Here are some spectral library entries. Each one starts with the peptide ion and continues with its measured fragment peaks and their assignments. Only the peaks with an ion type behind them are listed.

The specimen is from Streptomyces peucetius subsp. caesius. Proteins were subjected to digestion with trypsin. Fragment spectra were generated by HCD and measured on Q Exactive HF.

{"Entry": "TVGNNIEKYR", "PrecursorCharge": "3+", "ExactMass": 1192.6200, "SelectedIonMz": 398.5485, "msms": [[84.045,22.8,"immonium E-H2O"],[84.081,8.2,"immonium K-NH3"],[86.097,34.3,"immonium L/I"],[87.056,6.7,"immonium N"],[102.055,19.5,"immonium E"],[136.077,6.2,"immonium Y"],[173.129,100.0,"a2"],[175.119,32.3,"y1"],[183.113,16.9,"b2-H2O"],[201.124,21.5,"b2"],[286.113,9.6,"int GNN"],[338.182,9.9,"y2"],[466.276,14.4,"y3"],[497.257,16.9,"y8²⁺"],[577.317,4.7,"y4-H2O"],[595.320,37.3,"y4"],[708.405,10.3,"y5"],[822.439,7.1,"y6"]]}
Match confidence: 99%

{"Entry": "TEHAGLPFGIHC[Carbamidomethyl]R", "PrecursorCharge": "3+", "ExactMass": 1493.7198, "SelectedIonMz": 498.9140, "msms": [[110.072,100.0,"immonium H"],[120.081,57.0,"immonium F"],[175.119,62.8,"y1"],[203.102,14.5,"a2"],[236.608,32.3,"y3²⁺"],[302.149,9.2,"int PFG"],[335.149,25.3,"y2"],[368.157,19.6,"b3"],[379.209,29.9,"int HAGL"],[443.725,36.9,"y7²⁺"],[455.178,9.3,"y3-NH3"],[472.208,50.3,"y3"],[496.216,11.4,"b5"],[581.300,10.6,"a6"],[585.297,20.1,"y4"],[609.288,37.1,"b6"],[642.310,65.9,"y5"],[789.377,28.4,"y6"],[886.433,38.7,"y7"]]}
Match confidence: 99%

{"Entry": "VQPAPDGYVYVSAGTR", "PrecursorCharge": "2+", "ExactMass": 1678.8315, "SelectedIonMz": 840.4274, "msms": [[136.075,6.4,"immonium Y"],[141.103,33.8,"int PA-CO"],[169.098,36.5,"int PA"],[175.119,20.7,"y1"],[185.091,5.6,"int PD-CO"],[200.138,4.6,"a2"],[211.108,35.0,"b2-NH3"],[213.087,17.2,"int PD"],[226.118,4.2,"int QP"],[228.134,80.3,"b2"],[270.109,17.2,"int PDG"],[325.184,7.2,"b3"],[333.188,5.2,"y3"],[381.174,5.6,"int PAPD"],[396.222,5.4,"b4"],[404.223,6.0,"y4"],[433.173,19.7,"int PDGY"],[491.258,27.2,"y5"],[532.240,12.3,"int PDGYV"],[590.327,21.6,"y6"],[601.261,3.9,"int PAPDGY"],[642.815,33.5,"y12²⁺"],[678.330,4.2,"y13²⁺"],[695.300,6.3,"int PDGYVY"],[753.389,58.4,"y7"],[852.459,44.3,"y8"],[1072.543,50.5,"y10"],[1187.571,15.6,"y11"],[1284.624,100.0,"y12"],[1355.648,8.9,"y13"],[1452.713,77.3,"y14"]]}
Match confidence: 99%

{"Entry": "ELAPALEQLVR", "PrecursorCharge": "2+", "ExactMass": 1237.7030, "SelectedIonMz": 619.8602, "msms": [[86.097,85.4,"immonium L/I"],[101.071,16.3,"immonium Q"],[102.056,11.7,"a1"],[141.102,40.0,"int AP-CO"],[158.092,6.1,"y1-NH3"],[169.097,52.6,"int AP"],[175.119,44.2,"y1"],[215.139,75.3,"a2"],[225.123,16.8,"b2-H2O"],[240.134,8.4,"int APA"],[243.134,45.9,"b2"],[258.110,7.8,"int EQ"],[274.188,5.7,"y2"],[282.183,9.3,"int LAP"],[296.161,5.4,"b3-H2O"],[314.173,5.3,"b3"],[387.271,7.7,"y3"],[393.215,6.0,"b4-H2O"],[411.226,6.9,"b4"],[463.279,55.6,"y8²⁺"],[515.333,17.3,"y4"],[644.372,40.7,"y5"],[757.455,48.6,"y6"],[828.495,59.2,"y7"],[908.521,5.7,"y8-NH3"],[925.549,100.0,"y8"],[996.591,19.4,"y9"]]}
Match confidence: 99%